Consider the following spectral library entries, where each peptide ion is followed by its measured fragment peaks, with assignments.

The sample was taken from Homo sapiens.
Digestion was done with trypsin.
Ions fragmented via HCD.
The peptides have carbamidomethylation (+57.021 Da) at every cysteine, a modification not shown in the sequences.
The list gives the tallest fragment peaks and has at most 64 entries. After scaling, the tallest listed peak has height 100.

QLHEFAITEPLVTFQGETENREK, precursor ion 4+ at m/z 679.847
[101.072,21] a1;
[102.056,30] Imm-E;
[110.072,10] Imm-H;
[120.081,47] Imm-F;
[129.103,48] y1-H2O;
[130.087,10] y1-NH3;
[133.044,26];
[136.076,13];
[147.113,19] y1;
[157.134,13] int. AI-CO;
[171.114,12];
[183.150,40] int. PL-CO;
[185.129,10] int. AI;
[197.129,13];
[200.139,12];
[201.124,13] int. VT;
[211.145,50] int. PL;
[221.128,17] int. TF-CO;
[228.135,11];
[231.098,12] int. TE;
[240.099,16];
[244.167,22];
[249.124,12] int. TF;
[310.214,18] int. PLV;
[331.107,17];
[358.209,13];
[388.219,10];
[459.259,16];
[461.745,11] b8-H2O^2;
[501.340,13];
[535.256,13];
[549.952,32] y14^3;
[558.323,14];
[566.268,18];
[566.760,11];
[619.300,13] y10^2;
[659.373,19];
[669.818,32] y11^2;
[709.333,17] b6-NH3;
[719.355,39] y12^2;
[726.359,47] b6;
[731.352,51];
[774.447,15];
[775.899,21] y13^2;
[776.390,34] y6;
[787.925,12];
[824.421,100] y14^2;
[839.447,19] b7;
[875.481,10];
[876.472,11];
[877.463,13];
[882.460,14];
[922.481,14] b8-H2O;
[939.459,13] y16^2;
[962.452,31] y8;
[1059.536,17];
[1060.535,36];
[1061.539,40];
[1064.473,10];
[1069.545,10] b9;
[1090.511,16] y9;
[1159.595,14];
[1237.570,13] y10;
[1338.624,20] y11
Estimated probability: 99%

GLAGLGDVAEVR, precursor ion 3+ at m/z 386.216
[102.055,5] Imm-E;
[103.076,9];
[117.091,13];
[120.081,17];
[129.102,5];
[130.086,4];
[133.061,4];
[133.086,42];
[136.076,2];
[142.097,3];
[143.118,99] a2;
[147.101,17];
[147.113,7];
[158.092,8] y1-NH3;
[161.117,11];
[171.113,49] b2;
[173.092,6] int. AE-CO;
[175.119,34] y1;
[177.113,13];
[183.113,8];
[187.107,5];
[191.128,15];
[195.123,2];
[197.129,11];
[201.087,11] int. AE;
[201.123,5];
[224.108,15];
[228.135,7] int. GLG;
[237.637,5] y4^2;
[242.150,10] b3;
[244.166,4];
[249.169,3];
[253.165,7];
[254.150,3];
[257.161,11] y2-NH3;
[271.177,5] a4;
[274.187,78] y2;
[283.102,4];
[283.601,4];
[286.140,7] int. LGD;
[299.173,10] b4;
[310.211,4];
[311.208,5];
[312.111,6];
[326.037,3];
[335.115,11];
[343.160,12] int. GLGD;
[363.626,14];
[368.194,6];
[369.247,23];
[384.261,16] a5;
[396.187,3];
[403.231,46] y3;
[412.255,6] b5;
[414.199,11];
[441.282,4];
[474.267,100] y4;
[556.307,5] y5-NH3;
[566.292,8] b7-H2O;
[573.336,25] y5;
[584.305,6] b7;
[688.366,10] y6;
[727.370,4] y7-H2O;
[745.383,38] y7
Estimated probability: 99%

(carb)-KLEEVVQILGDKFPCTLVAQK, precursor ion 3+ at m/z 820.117
[147.113,9] y1;
[155.082,15];
[228.134,6] int. VQ;
[258.143,9] y2-NH3;
[267.181,7] b2-H2O;
[275.171,9] y2;
[283.139,6];
[285.191,11] b2;
[301.150,7] int. GDK;
[346.208,28] y3;
[351.203,11];
[372.177,6] int. LEE;
[397.207,9] b3-NH3;
[414.232,8] b3;
[429.281,6];
[445.279,9] y4;
[458.750,16] y8^2;
[471.245,6] int. LEEV;
[525.276,6] b4-H2O;
[526.250,6] b4-NH3;
[543.281,6] b4;
[559.591,9];
[570.317,6];
[571.286,9] int. PCTLV;
[596.334,7] y10^2;
[597.324,8];
[625.317,11] b5-NH3;
[642.337,14] b5;
[682.346,9] y12^2;
[698.391,8] b12^2;
[724.389,12] b6-NH3;
[738.897,10] y13^2;
[741.416,10] b6;
[749.416,8];
[754.414,6];
[763.418,13] b13-NH3^2;
[795.438,8] y14^2;
[805.780,29];
[808.777,8];
[811.452,7] b14-H2O^2;
[814.443,91] parent-NH3^3;
[850.959,6] y15-NH3^2;
[852.451,13] b7-NH3;
[859.473,14] y15^2;
[869.473,9] b7;
[909.002,25] y16^2;
[916.492,100] y8;
[919.461,7];
[958.541,16] y17^2;
[959.529,10];
[965.530,11] b8-NH3;
[982.561,14] b8;
[1023.060,20] y18^2;
[1063.559,28] y9;
[1078.617,9] b9-NH3;
[1079.597,7];
[1087.583,41] y19^2;
[1144.125,34] y20^2;
[1250.675,8] b11-NH3;
[1267.684,6] b11;
[1363.704,20] y12;
[1372.750,6];
[1378.759,6] b12-NH3;
[1476.793,12] y13
Estimated probability: 99%